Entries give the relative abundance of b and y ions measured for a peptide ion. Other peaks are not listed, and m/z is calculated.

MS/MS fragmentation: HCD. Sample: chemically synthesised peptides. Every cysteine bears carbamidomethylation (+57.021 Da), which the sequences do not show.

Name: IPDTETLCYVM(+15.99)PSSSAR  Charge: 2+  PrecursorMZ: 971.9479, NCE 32
175.119 <90> y1
211.144 <90> b2
246.156 <40> y2
326.171 <130> b3
333.188 <60> y3
420.220 <70> y4
427.219 <120> b4
507.252 <40> y5
556.261 <140> b5
604.305 <1000> y6
657.309 <260> b6
751.340 <370> y7
770.393 <60> b7
850.409 <250> y8
915.406 <170> y16^2+
930.424 <40> b8
1013.472 <280> y9
1093.487 <40> b9
1173.503 <520> y10
1192.555 <50> b10
1286.587 <200> y11
1339.591 <20> b11
1387.634 <220> y12
1516.677 <80> y13
1617.725 <50> y14
1732.752 <70> y15
1829.804 <20> y16

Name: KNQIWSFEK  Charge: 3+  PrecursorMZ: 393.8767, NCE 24
147.113 <100> y1
186.106 <20> b3^2+
243.145 <40> b2
255.632 <50> y4^2+
276.155 <120> y2
335.687 <90> b5^2+
348.671 <40> y5^2+
371.204 <370> b3
423.224 <180> y3
484.288 <470> b4
510.256 <1000> y4
670.367 <30> b5
696.335 <440> y5

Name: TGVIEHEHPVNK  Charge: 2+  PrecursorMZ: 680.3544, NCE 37
147.113 <160> y1
159.076 <360> b2
258.145 <840> b3
261.156 <1000> y2
360.224 <160> y3
371.229 <40> b4
430.722 <170> y7^2+
452.220 <160> b8^2+
457.277 <900> y4
500.271 <50> b5
500.746 <70> b9^2+
551.786 <110> y9^2+
594.336 <210> y5
637.330 <220> b6
723.378 <140> y6
766.373 <480> b7
860.437 <290> y7
903.432 <510> b8
989.480 <230> y8
1000.485 <90> b9
1099.553 <60> b10
1102.564 <200> y9

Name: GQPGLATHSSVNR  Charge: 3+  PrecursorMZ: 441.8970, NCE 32
175.119 <200> y1
186.087 <580> b2
283.140 <10> b3
289.162 <130> y2
350.180 <290> y6^2+
388.230 <60> y3
400.704 <210> y7^2+
436.223 <350> y8^2+
453.246 <30> b5
475.262 <280> y4
492.765 <190> y9^2+
521.275 <640> y10^2+
562.294 <840> y5
569.802 <1000> y11^2+
625.330 <230> b7
699.353 <580> y6
800.401 <570> y7
871.438 <370> y8
984.522 <50> y9
1041.544 <130> y10

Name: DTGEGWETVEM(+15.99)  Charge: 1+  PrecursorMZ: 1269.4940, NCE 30
166.053 <400> y1
217.082 <188> b2
295.096 <1000> y2
394.164 <312> y3
403.146 <213> b4
460.167 <413> b5
495.212 <325> y4
624.255 <325> y5
646.247 <737> b6
775.289 <712> b7
876.337 <400> b8
975.405 <100> b9

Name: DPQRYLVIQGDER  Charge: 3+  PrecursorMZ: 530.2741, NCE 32
175.119 <140> y1
249.127 <50> b4^2+
302.638 <30> y5^2+
304.162 <830> y2
330.659 <100> b5^2+
359.180 <80> y6^2+
387.201 <280> b6^2+
419.188 <50> y3
436.735 <270> b7^2+
476.210 <630> y4
493.277 <40> b8^2+
497.247 <150> b4
604.269 <1000> y5
624.838 <40> y10^2+
660.310 <250> b5
688.868 <70> y11^2+
717.353 <750> y6
773.394 <570> b6
816.421 <240> y7
872.462 <820> b7
929.505 <30> y8
985.547 <120> b8

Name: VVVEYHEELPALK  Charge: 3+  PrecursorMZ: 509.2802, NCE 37
147.113 <750> y1
199.144 <790> b2
260.197 <520> y2
298.213 <10> b3
331.234 <130> y3
428.287 <1000> y4
468.761 <800> y8^2+
541.371 <200> y5
550.293 <310> y9^2+
614.814 <110> y10^2+
664.348 <220> y11^2+
670.413 <190> y6
713.882 <40> y12^2+
799.456 <450> y7
936.515 <220> y8
985.463 <10> b8
1098.547 <10> b9
1099.578 <90> y9
1228.621 <40> y10

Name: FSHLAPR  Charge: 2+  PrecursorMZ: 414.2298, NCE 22
175.119 <20> y1
235.108 <30> b2
272.172 <50> y2
297.180 <1000> y5^2+
340.696 <270> y6^2+
343.209 <240> y3
372.167 <150> b3
456.293 <400> y4
485.251 <60> b4
556.288 <30> b5
593.352 <110> y5
680.384 <40> y6

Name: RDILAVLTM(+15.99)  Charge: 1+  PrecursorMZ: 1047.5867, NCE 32
166.053 <130> y1
272.135 <652> b2
385.219 <130> b3
498.303 <261> b4
569.341 <413> b5
668.409 <413> b6
781.493 <522> b7
882.541 <1000> b8

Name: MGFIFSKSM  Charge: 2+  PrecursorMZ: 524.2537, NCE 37
150.058 <230> y1
189.069 <830> b2
237.090 <190> y2
336.138 <1000> b3
365.185 <590> y3
406.212 <10> b7^2+
449.222 <30> b4
452.217 <600> y4
599.286 <740> y5
712.370 <190> y6
859.438 <30> y7
898.449 <40> b8
916.460 <110> y8

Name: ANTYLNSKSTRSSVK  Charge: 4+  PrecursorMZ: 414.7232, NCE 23
147.113 <60> y1
186.087 <190> b2
287.135 <30> b3
365.204 <40> y10^3+
382.717 <40> y7^2+
402.898 <480> y11^3+
446.764 <20> y8^2+
457.253 <410> y12^3+
490.280 <80> y9^2+
490.935 <1000> y13^3+
528.950 <230> y14^3+
547.302 <240> y10^2+
603.844 <470> y11^2+
685.375 <150> y12^2+
735.899 <20> y13^2+

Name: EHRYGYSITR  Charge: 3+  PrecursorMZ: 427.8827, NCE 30
175.119 <260> y1
238.645 <40> y4^2+
267.109 <40> b2
276.167 <460> y2
320.177 <20> y5^2+
322.151 <40> b5^2+
389.251 <380> y3
403.683 <20> b6^2+
423.210 <20> b3
476.283 <1000> y4
508.270 <470> y8^2+
576.799 <240> y9^2+
639.346 <140> y5
643.295 <70> b5
696.367 <140> y6
859.431 <60> y7

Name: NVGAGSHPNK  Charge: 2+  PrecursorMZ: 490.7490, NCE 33
147.113 <40> y1
214.119 <250> b2
261.156 <40> y2
271.140 <80> b3
358.208 <240> y3
384.193 <70> y8^2+
433.728 <50> y9^2+
495.267 <40> y4
582.299 <30> y5
639.321 <140> y6
710.358 <90> y7
767.379 <1000> y8

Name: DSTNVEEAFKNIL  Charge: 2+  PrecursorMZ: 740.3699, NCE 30
132.102 <300> y1
203.066 <460> b2
245.186 <540> y2
304.114 <100> b3
359.229 <90> y3
418.157 <760> b4
487.324 <840> y4
517.225 <1000> b5
561.259 <40> b10^2+
618.281 <90> b11^2+
634.392 <380> y5
646.268 <150> b6
674.823 <120> b12^2+
705.429 <320> y6
775.310 <140> b7
834.472 <370> y7
846.348 <340> b8
963.515 <750> y8
993.416 <310> b9
1062.583 <220> y9
1121.511 <130> b10
1176.626 <140> y10
1235.554 <970> b11
1277.674 <30> y11
1348.638 <70> b12